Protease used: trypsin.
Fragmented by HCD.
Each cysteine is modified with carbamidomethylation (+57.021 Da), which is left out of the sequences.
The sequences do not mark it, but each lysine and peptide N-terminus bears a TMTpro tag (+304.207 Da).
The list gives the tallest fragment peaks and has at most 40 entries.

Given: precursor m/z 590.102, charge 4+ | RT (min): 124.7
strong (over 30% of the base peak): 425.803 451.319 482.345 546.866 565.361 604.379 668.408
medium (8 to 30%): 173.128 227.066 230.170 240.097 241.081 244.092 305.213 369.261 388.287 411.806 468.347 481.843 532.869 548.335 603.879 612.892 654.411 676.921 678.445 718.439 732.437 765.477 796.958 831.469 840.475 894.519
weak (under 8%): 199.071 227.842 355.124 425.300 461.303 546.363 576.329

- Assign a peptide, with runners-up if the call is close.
  KIIEDQQESLNK
Certainty: firm
Could also be: none close

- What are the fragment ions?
  451.319 [y(1)] | 565.361 [y(2)] | 678.445 [y(3)] | 765.477 [y(4)] | 894.519 [y(5)] | 369.261 [b(1)++] | 425.803 [b(2)++] | 482.345 [b(3)++] | 546.866 [b(4)++] | 604.379 [b(5)++] | 668.408 [b(6)++] | 732.437 [b(7)++] | 796.958 [b(8)++] | 840.475 [b(9)++] | 548.335 [y(2)-NH3] | 831.469 [b(9)-H2O++] | 244.092 [DQ internal] | 305.213 [tag ion]